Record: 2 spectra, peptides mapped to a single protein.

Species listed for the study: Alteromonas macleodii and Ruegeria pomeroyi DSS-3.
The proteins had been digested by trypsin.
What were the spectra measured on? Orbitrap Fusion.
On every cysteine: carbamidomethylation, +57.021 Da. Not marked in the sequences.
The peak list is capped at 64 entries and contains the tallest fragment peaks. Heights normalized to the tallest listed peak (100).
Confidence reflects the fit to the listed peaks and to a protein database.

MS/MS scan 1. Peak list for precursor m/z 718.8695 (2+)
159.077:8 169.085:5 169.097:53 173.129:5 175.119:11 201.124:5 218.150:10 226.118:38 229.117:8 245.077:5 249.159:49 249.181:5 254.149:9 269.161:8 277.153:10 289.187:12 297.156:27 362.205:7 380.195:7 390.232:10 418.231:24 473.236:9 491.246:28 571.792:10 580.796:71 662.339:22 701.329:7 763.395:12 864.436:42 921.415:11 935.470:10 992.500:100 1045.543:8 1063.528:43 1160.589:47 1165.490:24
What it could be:
1) LYPAGATTNSASGVK - almost certain, 99%
Peak assignments: 159.077 -> internal SA, 169.097 -> internal PA, 226.118 -> internal PAG, 249.159 -> a2, 277.153 -> b2, 297.156 -> internal PAGA, 390.232 -> y4, 571.792 -> y13-H2O 2+, 580.796 -> y13 2+, 662.339 -> y7, 763.395 -> y8, 864.436 -> y9, 935.470 -> y10, 992.500 -> y11, 1063.528 -> y12, 1160.589 -> y13

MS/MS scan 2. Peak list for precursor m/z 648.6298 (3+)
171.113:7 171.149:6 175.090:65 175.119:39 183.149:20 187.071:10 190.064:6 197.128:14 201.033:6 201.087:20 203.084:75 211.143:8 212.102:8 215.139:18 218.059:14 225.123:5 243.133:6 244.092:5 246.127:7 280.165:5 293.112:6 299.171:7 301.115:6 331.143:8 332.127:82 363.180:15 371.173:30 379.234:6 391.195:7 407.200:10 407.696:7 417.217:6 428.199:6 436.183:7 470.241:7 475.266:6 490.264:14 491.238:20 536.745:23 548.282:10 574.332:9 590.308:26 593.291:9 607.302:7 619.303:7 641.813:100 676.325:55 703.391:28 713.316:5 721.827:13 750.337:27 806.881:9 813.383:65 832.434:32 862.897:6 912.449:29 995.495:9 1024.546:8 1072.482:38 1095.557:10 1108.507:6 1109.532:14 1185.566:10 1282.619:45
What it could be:
1) MAEIGCPLCVHGEVTDR - almost certain, 99%
Peak assignments: 171.113 -> internal IG, 175.090 -> a2, 175.119 -> y1, 183.149 -> internal PL-CO, 187.071 -> internal GE, 190.064 -> internal GC-CO, 201.087 -> internal AE, 203.084 -> b2, 211.143 -> internal PL, 215.139 -> internal EI-CO, 218.059 -> internal GC, 225.123 -> internal EI-H2O, 243.133 -> internal EI, 331.143 -> internal IGC, 332.127 -> b3, 371.173 -> internal CPL, 391.195 -> y3, 407.200 -> y7 2+, 428.199 -> internal IGCP, 470.241 -> internal PLCV, 490.264 -> y4, 536.745 -> y9 2+, 593.291 -> y10 2+, 607.302 -> internal PLCVH, 619.303 -> y5, 641.813 -> y11 2+, 676.325 -> y6, 713.316 -> y12-NH3 2+, 721.827 -> y12 2+, 750.337 -> y13 2+, 806.881 -> y14 2+, 813.383 -> y7, 862.897 -> y15-NH3 2+, 912.449 -> y8, 1072.482 -> y9, 1185.566 -> y10, 1282.619 -> y11

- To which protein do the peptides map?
  Dihydroorotase (pyrC, Q5LQ43, Ruegeria pomeroyi).

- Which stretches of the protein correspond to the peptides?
  LYPAGATTNSASGVK (101-115), MAEIGCPLCVHGEVTDR (127-143).

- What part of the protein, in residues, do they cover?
  32 of 346 residues, which is 9%.